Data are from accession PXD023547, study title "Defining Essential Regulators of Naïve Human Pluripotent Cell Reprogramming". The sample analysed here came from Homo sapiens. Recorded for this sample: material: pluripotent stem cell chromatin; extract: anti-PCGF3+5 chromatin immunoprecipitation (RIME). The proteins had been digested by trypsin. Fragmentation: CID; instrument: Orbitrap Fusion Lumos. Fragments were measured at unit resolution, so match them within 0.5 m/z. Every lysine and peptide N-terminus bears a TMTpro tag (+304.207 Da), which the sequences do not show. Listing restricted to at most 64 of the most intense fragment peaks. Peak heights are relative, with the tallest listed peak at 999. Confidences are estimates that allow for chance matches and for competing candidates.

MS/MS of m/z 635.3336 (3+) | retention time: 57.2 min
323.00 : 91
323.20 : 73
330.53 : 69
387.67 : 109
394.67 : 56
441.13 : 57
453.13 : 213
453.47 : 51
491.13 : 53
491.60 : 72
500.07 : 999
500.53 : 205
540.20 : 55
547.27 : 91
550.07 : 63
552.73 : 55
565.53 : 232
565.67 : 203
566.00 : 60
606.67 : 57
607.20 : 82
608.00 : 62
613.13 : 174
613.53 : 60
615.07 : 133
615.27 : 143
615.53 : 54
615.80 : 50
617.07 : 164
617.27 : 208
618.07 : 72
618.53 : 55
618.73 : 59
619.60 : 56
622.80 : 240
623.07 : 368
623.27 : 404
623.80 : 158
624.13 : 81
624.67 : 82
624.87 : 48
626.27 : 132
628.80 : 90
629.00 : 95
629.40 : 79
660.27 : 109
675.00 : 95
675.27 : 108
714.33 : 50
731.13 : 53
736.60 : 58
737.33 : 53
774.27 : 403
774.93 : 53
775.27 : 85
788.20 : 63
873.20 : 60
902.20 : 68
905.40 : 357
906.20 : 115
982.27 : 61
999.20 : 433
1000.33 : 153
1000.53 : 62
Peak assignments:
y6++: 394.67
y8++: 500.07
b2: 547.27
y9++: 565.53
b8++: 615.27
y10++: 623.27
b3: 660.27
y5: 675.27
b4: 774.27
y6: 788.20
y7: 902.20
b5: 905.40
y8: 999.20
y8 isotope: 1000.33
Plausible peptides:
1) EILNMPNLNEEQR (confidence 0.99)
Modified residues: only the fixed ones
Monoisotopic mass: 1902.9794 Da
Intensity explained: 43%
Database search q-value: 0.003
Taxon: Staphylococcus aureus
Measured neutral mass: 1902.979 Da
Residues the ladder does not order: E1-I2, N9-R13